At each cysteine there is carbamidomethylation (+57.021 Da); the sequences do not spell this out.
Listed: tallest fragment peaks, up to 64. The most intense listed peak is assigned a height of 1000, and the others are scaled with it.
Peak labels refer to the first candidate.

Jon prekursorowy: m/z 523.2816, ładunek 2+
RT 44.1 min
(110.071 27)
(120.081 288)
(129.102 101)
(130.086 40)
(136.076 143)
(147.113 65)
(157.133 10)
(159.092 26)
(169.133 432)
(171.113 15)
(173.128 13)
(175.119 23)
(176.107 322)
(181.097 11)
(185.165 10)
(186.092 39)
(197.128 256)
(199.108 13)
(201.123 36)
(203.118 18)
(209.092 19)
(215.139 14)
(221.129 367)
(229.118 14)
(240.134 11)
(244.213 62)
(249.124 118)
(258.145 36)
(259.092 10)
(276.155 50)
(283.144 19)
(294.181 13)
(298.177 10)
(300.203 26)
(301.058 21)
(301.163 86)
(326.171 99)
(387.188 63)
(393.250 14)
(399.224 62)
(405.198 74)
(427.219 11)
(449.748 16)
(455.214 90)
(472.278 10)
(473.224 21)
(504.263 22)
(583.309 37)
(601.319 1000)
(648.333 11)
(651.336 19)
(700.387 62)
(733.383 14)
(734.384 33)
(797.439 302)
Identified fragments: 147.11 (y1), 276.16 (y2), 405.20 (y3), 504.26 (y4), 601.32 (y5), 301.16 (y5^2+), 700.39 (y6), 797.44 (y7), 399.22 (y7^2+), 449.75 (y8^2+), 249.12 (b2), 129.10 (y1-H2O), 130.09 (y1-NH3), 258.15 (y2-H2O), 387.19 (y3-H2O), 583.31 (y5-H2O), 221.13 (a2), 169.13 (int(PV-CO)), 171.11 (int(TP-CO)), 181.10 (int(TP-H2O)), 197.13 (int(PV)), 199.11 (int(TP)), 201.12 (int(VE-CO)), 229.12 (int(VE)), 259.09 (int(EE)), 294.18 (int(PVP)), 298.18 (int(TPV)), 326.17 (int(PVE)), 393.25 (int(PVPV)), 455.21 (int(PVEE)), 651.34 (int(PVPVEE)), 120.08 (imm(F))
ID: FTPVPVEEK
Confidence: 0.99
Modifications: none
Molecular formula: C49H76N10O15
Theoretical neutral mass: 1044.5492 Da
Precursor mass error: -0.5 ppm
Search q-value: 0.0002
Taxon: Entamoeba histolytica
Measured neutral mass: 1044.549 Da
Residues whose order the peaks leave open: none

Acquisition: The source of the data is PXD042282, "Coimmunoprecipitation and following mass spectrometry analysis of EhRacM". Organism: Entamoeba histolytica HM-1:IMSS. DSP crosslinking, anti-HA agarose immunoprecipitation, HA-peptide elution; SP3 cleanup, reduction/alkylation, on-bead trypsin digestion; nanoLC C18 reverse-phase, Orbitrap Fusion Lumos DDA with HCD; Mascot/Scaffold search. Enzymatic digestion was performed using trypsin. What were the spectra measured on? Orbitrap Fusion Lumos.